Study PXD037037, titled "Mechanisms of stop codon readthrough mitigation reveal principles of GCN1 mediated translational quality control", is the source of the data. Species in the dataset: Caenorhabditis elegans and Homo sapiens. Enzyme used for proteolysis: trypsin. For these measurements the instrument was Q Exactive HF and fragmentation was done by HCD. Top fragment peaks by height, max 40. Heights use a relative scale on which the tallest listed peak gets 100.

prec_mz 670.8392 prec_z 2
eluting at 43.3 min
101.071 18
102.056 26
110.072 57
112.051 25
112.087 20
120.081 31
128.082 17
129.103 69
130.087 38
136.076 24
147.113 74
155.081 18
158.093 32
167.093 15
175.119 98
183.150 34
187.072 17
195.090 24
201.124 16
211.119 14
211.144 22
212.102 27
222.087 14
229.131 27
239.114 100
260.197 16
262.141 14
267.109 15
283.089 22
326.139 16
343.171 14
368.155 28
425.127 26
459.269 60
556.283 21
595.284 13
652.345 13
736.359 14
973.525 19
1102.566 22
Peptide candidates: {"THEAGVVEEEIK": "90%"}
Elemental formula: C57H93N15O22; Calculated monoisotopic mass: 1339.6620 Da; Precursor error: +1.4 ppm; Share of listed intensity explained: 41%; Cleavages seen: 5 of 11; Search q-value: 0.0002; Organism: Caenorhabditis elegans
Fragment ions:
b2: 239.114
y1: 147.113
y1-H2O: 129.103
H immonium: 110.072
y1-NH3: 130.087
b3: 368.155
E immonium: 102.056
y10: 1102.566
y9: 973.525
y2: 260.197
a2: 211.119
b6: 595.284